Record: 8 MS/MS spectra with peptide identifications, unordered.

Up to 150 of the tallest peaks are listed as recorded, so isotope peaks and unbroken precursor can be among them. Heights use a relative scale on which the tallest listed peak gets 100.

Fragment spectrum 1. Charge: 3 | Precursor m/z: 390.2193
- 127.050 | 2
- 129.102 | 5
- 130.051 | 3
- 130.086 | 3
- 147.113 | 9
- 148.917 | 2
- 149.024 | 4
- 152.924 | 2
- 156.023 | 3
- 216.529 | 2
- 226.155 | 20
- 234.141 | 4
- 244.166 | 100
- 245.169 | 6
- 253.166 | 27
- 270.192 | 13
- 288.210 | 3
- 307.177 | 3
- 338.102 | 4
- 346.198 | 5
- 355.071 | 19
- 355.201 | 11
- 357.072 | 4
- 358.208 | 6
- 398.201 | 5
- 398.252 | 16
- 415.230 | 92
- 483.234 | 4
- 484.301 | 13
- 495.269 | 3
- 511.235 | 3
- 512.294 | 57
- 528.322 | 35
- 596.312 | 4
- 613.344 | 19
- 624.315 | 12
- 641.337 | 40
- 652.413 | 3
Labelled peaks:
147.11 y1
244.17 y2
358.21 y3
415.23 y4
270.19 b2
398.25 b3
512.29 b4
641.34 b5
129.10 y1-18
130.09 y1-17
226.16 y2-18
398.20 y4-17
253.17 b2-17
495.27 b4-17
624.32 b5-17
484.30 a4
613.34 a5
245.17 y2 isotope
Call: IRQNELGNPK
Reliability: 99%
Elemental formula: C49H85N17O16 | Precursor error: +0.0 ppm | Explained intensity: 79% | Order not shown by the fragments: I1-R2

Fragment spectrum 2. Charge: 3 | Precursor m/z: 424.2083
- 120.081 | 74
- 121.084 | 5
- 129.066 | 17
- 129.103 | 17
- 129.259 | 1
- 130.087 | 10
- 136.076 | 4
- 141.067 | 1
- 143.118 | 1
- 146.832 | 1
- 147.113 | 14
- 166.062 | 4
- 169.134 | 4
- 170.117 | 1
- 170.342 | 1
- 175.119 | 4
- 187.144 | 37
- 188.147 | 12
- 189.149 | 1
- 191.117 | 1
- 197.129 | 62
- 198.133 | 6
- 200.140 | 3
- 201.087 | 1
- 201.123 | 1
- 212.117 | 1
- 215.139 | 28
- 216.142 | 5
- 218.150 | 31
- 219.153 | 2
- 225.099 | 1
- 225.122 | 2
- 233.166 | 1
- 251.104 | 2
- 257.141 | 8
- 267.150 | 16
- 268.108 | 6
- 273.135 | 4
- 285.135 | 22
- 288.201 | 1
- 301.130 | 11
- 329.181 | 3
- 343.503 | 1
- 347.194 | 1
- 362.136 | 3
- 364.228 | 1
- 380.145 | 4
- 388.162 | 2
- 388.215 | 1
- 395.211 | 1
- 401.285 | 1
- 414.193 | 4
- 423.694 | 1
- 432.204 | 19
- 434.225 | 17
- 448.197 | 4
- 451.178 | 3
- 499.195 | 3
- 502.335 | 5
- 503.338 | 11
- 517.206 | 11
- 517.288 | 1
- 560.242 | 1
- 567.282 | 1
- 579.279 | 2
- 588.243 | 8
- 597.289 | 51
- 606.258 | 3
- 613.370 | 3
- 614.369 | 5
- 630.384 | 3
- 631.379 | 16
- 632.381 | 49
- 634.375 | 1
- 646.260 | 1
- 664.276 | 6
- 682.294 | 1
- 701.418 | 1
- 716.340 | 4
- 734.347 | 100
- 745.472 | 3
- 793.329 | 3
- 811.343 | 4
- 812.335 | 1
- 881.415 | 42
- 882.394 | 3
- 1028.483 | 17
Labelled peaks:
147.11 y1
218.15 y2
347.19 y3
434.23 y4
597.29 y5
734.35 y6
881.42 y7
1028.48 y8
343.50 y8^3+
129.10 y1-18
130.09 y1-17
200.14 y2-18
201.12 y2-17
329.18 y3-18
579.28 y5-18
716.34 y6-18
432.20 y7-18^2+
225.12 b2-18
215.14 a2
201.09 internal EA
251.10 internal YS
257.14 internal FH-28
273.14 internal HY-28
285.14 internal FH
301.13 internal HY
362.14 internal YSE-18
380.15 internal YSE
388.16 internal HYS
448.20 internal FHY
517.21 internal HYSE
120.08 imm(F)
136.08 imm(Y)
121.08 imm(F) isotope
216.14 a2 isotope
219.15 y2 isotope
Call: EIFFHYSEAK
Reliability: 99%
Elemental formula: C61H83N13O17 | Precursor error: +0.1 ppm | Explained intensity: 62% | Order not shown by the fragments: E1-I2

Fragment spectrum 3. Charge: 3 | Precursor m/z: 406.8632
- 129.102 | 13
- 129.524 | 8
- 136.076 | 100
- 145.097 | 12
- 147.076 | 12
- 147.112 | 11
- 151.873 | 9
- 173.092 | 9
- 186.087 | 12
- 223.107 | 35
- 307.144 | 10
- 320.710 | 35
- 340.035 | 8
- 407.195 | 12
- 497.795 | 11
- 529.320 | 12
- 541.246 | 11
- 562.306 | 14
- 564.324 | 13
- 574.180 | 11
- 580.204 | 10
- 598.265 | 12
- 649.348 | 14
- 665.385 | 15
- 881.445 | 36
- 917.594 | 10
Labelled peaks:
147.11 y1
564.32 y4
665.39 y5
881.45 y7
129.10 y1-18
147.08 a2
136.08 imm(Y)
Call: SSYSETNFRK
Reliability: 90%
Elemental formula: C52H79N15O19 | Precursor error: +0.1 ppm | Explained intensity: 44% | Order not shown by the fragments: S1-Y3, S4-E5, N7-R9

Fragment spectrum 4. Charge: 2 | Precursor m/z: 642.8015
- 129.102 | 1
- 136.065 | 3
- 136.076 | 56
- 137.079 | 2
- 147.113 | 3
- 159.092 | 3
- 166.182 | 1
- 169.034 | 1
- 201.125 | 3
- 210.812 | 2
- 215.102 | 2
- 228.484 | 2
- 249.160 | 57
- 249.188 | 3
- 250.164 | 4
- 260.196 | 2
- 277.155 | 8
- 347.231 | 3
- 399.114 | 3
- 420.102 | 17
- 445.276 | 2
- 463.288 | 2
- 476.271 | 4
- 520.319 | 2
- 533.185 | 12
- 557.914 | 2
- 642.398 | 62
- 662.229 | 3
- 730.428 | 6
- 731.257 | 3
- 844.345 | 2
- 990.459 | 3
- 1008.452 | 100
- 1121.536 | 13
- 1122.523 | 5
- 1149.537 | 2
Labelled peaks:
147.11 y1
260.20 y2
1008.45 y8
1121.54 y9
277.16 b2
129.10 y1-18
249.16 a2
136.08 imm(Y)
137.08 imm(Y) isotope
250.16 a2 isotope
Call: YIAQC[Carbamidomethyl]MEEIK
Reliability: 90%
Elemental formula: C55H89N13O18S2 | Precursor error: -0.4 ppm | Explained intensity: 62% | Order not shown by the fragments: A3-E8

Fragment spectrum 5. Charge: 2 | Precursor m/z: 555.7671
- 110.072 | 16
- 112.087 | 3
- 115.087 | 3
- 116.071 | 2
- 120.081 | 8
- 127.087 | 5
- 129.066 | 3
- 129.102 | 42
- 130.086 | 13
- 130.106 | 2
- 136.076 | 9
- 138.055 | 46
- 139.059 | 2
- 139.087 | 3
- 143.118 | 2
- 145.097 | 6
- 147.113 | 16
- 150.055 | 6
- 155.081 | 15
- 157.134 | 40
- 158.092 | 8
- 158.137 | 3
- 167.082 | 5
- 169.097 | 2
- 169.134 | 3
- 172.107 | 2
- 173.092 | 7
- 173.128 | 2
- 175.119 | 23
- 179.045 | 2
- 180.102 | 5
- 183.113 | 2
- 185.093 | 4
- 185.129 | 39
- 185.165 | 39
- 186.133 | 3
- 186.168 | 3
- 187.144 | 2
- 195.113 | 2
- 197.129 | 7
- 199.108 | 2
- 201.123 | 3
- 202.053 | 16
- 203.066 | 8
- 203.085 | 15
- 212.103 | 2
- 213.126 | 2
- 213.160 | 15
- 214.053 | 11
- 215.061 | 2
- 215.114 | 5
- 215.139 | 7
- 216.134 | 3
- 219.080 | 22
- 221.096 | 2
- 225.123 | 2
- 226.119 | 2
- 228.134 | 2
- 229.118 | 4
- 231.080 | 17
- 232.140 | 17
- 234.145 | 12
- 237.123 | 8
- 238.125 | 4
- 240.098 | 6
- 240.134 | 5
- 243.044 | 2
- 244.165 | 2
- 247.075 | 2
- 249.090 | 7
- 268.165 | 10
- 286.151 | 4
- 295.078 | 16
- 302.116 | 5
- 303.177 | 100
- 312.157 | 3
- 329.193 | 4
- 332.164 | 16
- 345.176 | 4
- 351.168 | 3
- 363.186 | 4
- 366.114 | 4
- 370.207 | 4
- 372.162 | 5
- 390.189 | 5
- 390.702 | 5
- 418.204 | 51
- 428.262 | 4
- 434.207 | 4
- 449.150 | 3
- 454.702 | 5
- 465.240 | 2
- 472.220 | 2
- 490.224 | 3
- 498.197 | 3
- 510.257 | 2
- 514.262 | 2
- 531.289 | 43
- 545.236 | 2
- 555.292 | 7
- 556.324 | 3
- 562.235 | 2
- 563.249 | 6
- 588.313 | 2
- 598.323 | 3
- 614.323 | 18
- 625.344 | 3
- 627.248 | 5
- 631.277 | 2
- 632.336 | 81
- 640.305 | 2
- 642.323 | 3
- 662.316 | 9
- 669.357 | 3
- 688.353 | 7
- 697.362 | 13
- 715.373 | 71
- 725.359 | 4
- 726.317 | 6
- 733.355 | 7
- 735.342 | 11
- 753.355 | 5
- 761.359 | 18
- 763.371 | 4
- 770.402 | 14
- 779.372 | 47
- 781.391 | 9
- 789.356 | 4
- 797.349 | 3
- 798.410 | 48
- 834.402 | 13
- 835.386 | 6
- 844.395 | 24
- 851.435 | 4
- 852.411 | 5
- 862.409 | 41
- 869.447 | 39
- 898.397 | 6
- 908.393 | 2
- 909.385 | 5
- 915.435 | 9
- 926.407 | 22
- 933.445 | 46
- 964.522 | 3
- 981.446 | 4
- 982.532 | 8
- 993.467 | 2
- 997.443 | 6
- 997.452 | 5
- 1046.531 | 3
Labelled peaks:
175.12 y1
232.14 y2
303.18 y3
418.20 y4
531.29 y5
632.34 y6
779.37 y7
390.19 y7^2+
926.41 y8
997.44 y9
185.13 b2
332.16 b3
158.09 y1-17
215.11 y2-17
286.15 y3-17
514.26 y5-17
614.32 y6-18
715.37 y7-64
761.36 y7-18
862.41 y8-64
908.39 y8-18
909.39 y8-17
454.70 y8-18^2+
933.45 y9-64
490.22 y9-18^2+
268.17 b3-64
562.24 b5-18
157.13 a2
366.11 internal AM[Oxidation]M[Oxidation]
112.09 imm(R-17)
158.14 a2 isotope
186.13 b2 isotope
Call: IAM[Oxidation]M[Oxidation]TLDAGR
Reliability: 99%
Elemental formula: C44H79N13O16S2 | Precursor error: -1.1 ppm | Explained intensity: 46% | Order not shown by the fragments: none

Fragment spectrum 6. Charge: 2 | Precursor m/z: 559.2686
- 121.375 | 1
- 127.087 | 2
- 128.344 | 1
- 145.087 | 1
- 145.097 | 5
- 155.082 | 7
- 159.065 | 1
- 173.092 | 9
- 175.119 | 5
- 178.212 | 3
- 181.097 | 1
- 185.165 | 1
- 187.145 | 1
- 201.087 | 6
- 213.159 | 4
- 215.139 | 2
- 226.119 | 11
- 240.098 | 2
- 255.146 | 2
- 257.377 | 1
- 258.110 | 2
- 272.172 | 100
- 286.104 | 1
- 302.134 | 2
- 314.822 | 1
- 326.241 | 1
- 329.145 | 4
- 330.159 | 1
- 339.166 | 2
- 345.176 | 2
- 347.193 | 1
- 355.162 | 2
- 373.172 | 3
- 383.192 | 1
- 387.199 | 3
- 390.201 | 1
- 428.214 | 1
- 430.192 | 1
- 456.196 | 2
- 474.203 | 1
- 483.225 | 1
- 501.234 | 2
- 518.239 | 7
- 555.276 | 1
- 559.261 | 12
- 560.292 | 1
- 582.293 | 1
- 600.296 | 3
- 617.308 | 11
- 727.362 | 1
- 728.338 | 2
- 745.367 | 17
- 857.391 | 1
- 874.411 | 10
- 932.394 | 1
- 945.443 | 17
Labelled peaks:
175.12 y1
272.17 y2
387.20 y3
518.24 y4
617.31 y5
745.37 y6
874.41 y7
945.44 y8
173.09 b2
373.17 b4
501.23 b5
600.30 b6
255.15 y2-17
727.36 y6-18
728.34 y6-17
857.39 y7-17
155.08 b2-18
226.12 b3-18
355.16 b4-18
483.23 b5-18
582.29 b6-18
145.10 a2
345.18 a4
201.09 internal AE
240.10 internal EQ-18
258.11 internal EQ
302.13 internal TAE
329.15 internal AEQ
428.21 internal AEQV
430.19 internal TAEQ
474.20 internal QVMD
Call: ATAEQVMDPR
Reliability: 99%
Elemental formula: C45H76N14O17S | Precursor error: -0.6 ppm | Explained intensity: 86% | Order not shown by the fragments: A1-T2

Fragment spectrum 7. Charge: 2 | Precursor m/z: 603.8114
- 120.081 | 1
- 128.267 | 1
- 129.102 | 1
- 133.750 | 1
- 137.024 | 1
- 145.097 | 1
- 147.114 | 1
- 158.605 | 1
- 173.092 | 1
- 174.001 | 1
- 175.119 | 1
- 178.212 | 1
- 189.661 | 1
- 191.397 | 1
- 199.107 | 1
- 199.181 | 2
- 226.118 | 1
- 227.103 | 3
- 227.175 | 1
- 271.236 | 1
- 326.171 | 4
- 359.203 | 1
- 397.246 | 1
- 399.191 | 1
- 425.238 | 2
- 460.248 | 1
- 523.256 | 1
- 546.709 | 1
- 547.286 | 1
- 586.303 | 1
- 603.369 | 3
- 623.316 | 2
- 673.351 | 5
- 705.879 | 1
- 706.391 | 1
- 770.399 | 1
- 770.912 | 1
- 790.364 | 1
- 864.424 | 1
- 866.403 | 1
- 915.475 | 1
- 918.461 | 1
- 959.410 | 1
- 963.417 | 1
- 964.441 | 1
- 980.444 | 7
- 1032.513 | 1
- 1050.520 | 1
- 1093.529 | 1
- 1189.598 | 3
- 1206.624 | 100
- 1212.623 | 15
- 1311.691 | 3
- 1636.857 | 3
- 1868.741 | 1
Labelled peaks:
175.12 y1
359.20 y3
460.25 y4
623.32 y5
866.40 y7
980.44 y8
1093.53 y9
227.18 b2
1032.51 b9
963.42 y8-17
199.18 a2
Call: IINNEYTPSR
Reliability: 90%
Elemental formula: C52H83N15O18 | Precursor error: +3.5 ppm | Explained intensity: 10% | Protein: Zinc finger CCCH domain-containing protein 14 (LOC113495671, A0A7E5VPS4) | Order not shown by the fragments: N4-E5, P8-S9

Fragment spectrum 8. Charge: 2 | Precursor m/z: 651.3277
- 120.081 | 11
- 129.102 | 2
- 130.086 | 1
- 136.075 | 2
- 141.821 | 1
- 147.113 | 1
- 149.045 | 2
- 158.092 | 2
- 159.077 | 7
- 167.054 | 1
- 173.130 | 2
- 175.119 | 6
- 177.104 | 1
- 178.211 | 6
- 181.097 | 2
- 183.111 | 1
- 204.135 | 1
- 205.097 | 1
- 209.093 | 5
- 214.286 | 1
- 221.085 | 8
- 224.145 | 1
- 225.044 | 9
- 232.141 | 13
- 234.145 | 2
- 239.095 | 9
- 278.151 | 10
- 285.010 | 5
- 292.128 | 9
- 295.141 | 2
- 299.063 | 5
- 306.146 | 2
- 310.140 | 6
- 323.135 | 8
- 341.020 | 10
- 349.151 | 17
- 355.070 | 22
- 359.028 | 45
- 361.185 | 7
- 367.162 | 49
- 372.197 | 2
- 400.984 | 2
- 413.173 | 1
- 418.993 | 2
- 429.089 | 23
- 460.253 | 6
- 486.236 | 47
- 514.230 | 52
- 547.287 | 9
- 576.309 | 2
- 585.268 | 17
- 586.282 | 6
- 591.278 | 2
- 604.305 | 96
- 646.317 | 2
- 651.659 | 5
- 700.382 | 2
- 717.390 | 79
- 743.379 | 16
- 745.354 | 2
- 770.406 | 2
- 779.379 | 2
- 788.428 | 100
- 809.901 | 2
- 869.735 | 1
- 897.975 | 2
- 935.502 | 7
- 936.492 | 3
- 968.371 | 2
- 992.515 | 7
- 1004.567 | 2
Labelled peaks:
175.12 y1
232.14 y2
361.19 y3
460.25 y4
547.29 y5
604.31 y6
717.39 y7
788.43 y8
935.50 y9
992.52 y10
209.09 b2
310.14 b3
367.16 b4
514.23 b5
585.27 b6
158.09 y1-17
292.13 b3-18
349.15 b4-18
181.10 a2
486.24 a5
159.08 internal TG
177.10 internal GF-28
205.10 internal GF
306.15 internal TGF
120.08 imm(F)
Call: [Gln->pyro-Glu]-QPTGFALGSVEGR
Reliability: 99%
Elemental formula: C57H88N16O19 | Precursor error: -0.2 ppm | Explained intensity: 70% | Order not shown by the fragments: Q1-P2

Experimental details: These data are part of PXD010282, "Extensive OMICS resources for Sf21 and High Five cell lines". The study's record names Spodoptera frugiperda and Trichoplusia ni. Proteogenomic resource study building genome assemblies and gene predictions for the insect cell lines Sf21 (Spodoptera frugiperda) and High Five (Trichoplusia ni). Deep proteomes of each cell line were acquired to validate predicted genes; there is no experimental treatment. Proteolysis: trypsin. The software merged each recognised isotope cluster into one peak at charge 1.